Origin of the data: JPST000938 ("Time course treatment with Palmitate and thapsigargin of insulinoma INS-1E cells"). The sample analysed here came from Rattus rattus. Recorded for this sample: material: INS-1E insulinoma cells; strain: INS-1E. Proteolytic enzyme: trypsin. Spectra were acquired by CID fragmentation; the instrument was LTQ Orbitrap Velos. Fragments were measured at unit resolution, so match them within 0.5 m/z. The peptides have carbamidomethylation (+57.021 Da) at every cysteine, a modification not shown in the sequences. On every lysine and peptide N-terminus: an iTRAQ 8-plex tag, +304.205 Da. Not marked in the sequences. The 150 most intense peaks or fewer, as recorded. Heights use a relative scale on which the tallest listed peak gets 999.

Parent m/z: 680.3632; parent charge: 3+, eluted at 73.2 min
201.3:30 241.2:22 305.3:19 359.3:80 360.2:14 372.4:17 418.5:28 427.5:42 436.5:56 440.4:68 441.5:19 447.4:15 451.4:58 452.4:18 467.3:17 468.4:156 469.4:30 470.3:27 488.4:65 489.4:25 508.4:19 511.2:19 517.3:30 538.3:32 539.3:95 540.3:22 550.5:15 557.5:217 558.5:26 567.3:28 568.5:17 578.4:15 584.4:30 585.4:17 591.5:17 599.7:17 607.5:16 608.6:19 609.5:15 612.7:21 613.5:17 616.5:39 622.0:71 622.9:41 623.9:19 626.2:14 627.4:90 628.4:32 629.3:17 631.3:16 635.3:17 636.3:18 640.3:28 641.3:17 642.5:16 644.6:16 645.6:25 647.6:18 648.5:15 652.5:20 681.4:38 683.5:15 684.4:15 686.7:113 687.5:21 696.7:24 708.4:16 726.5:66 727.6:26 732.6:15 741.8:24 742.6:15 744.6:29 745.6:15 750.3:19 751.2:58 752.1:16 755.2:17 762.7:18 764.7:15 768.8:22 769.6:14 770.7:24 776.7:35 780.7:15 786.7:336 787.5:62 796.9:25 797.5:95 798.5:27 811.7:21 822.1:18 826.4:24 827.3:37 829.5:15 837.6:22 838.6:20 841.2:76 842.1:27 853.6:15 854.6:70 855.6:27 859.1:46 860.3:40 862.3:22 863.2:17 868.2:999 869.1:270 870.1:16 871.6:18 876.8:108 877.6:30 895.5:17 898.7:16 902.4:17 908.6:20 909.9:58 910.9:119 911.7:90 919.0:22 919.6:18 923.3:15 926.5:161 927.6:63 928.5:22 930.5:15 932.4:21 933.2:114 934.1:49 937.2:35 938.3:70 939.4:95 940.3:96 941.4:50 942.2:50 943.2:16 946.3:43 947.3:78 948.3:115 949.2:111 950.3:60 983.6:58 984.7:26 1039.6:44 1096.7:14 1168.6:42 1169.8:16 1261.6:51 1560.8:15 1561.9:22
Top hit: YAEEELEQVREALR
Estimated confidence: secure, 99%
Modified residues: only the fixed ones
Formula: C81[13C]7H143N24[15N]O30
Calculated mass: 2038.0638 Da
Ion assignments: b12-NH3++ at 868.2, y13++ at 786.7, y9++ at 557.5, b5 at 926.5, b1 at 468.4, b13++ at 933.2, y11++ at 686.7, b12++ at 876.8, b2 at 539.3, b4 at 797.5, y5-NH3 at 627.4, y3 at 359.3, y10++ at 622.0, a1 at 440.4, y6-NH3 at 726.5, y4 at 488.4, b5 M+1 at 927.6, y12++ at 751.2, y8-NH3 at 983.6, y7++ at 436.5, b6 at 1039.6, b7 at 1168.6, b10++ at 776.7, y5-NH3 M+1 at 628.4, b1 M+1 at 469.4, b4 M+1 at 798.5, y8-NH3 M+1 at 984.7, y6-NH3 M+1 at 727.6, y4 M+1 at 489.4, b2 M+1 at 540.3, b7 M+1 at 1169.8, y3 M+1 at 360.2